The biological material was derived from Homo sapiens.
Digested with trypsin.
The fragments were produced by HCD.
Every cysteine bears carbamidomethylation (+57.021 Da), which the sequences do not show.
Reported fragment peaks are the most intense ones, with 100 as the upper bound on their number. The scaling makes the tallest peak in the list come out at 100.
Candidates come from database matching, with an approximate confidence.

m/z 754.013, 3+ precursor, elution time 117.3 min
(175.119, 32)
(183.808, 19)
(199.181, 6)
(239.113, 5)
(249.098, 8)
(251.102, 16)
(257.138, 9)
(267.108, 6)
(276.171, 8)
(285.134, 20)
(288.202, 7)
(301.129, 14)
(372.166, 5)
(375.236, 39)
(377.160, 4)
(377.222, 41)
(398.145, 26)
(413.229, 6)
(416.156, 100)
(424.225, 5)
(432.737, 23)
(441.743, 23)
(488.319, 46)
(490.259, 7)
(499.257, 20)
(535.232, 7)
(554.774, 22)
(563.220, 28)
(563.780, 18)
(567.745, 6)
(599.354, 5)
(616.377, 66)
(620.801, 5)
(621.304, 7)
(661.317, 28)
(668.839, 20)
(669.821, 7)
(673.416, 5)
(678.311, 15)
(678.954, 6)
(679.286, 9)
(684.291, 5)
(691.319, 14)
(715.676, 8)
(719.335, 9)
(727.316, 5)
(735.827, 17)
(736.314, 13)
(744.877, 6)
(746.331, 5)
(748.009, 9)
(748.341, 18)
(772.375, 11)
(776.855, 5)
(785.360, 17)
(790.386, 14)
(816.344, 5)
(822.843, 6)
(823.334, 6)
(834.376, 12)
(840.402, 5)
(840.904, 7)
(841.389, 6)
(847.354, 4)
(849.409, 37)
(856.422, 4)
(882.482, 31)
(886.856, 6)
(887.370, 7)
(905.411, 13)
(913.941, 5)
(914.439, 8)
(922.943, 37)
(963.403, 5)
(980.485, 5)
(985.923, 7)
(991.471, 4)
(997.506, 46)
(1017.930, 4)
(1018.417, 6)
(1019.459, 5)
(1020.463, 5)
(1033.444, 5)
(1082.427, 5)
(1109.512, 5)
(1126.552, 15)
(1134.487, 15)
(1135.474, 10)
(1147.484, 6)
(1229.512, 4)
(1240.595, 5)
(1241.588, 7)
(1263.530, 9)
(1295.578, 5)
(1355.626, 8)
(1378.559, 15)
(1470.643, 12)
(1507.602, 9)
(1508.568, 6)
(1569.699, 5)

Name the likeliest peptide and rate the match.
DYHFKVDNDEN(+0.98)EHQLSLR
Probability: 0.99

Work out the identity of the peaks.
175.119 [y1]; 239.113 [int EH-CO]; 249.098 [int EH-H2O]; 251.102 [a2]; 257.138 [int HF-CO]; 267.108 [int EH]; 276.171 [int FK]; 285.134 [int HF]; 288.202 [y2]; 301.129 [int YH]; 375.236 [y3]; 377.222 [y6++]; 398.145 [b3-H2O]; 413.229 [int HFK]; 416.156 [b3]; 432.737 [y7-H2O++]; 441.743 [y7++]; 488.319 [y4]; 490.259 [y8-H2O++]; 499.257 [y8++]; 535.232 [a4]; 554.774 [y9-H2O++]; 563.220 [b4]; 563.780 [y9++]; 567.745 [b9++]; 599.354 [y5-NH3]; 616.377 [y5]; 661.317 [y16+++]; 678.311 [y11++]; 691.319 [b5]; 715.676 [y17+++]; 727.316 [y12-NH3++]; 735.827 [y12++]; 748.009 [prec-H2O+++]; 748.341 [prec-NH3+++]; 772.375 [b6-H2O]; 776.855 [y13-NH3++]; 785.360 [y13++]; 790.386 [b6]; 822.843 [b13++]; 840.402 [y14-H2O++]; 840.904 [y14-NH3++]; 849.409 [y14++]; 882.482 [y7]; 886.856 [b14++]; 905.411 [b7]; 913.941 [y15-H2O++]; 914.439 [y15-NH3++]; 922.943 [y15++]; 980.485 [y8-NH3]; 991.471 [y16++]; 997.506 [y8]; 1019.459 [b8]; 1020.463 [b8 isotope]; 1109.512 [y9-NH3]; 1126.552 [y9]; 1134.487 [b9]; 1241.588 [y10]; 1263.530 [b10]; 1355.626 [y11]; 1378.559 [b11]; 1470.643 [y12]; 1507.602 [b12]; 1569.699 [y13]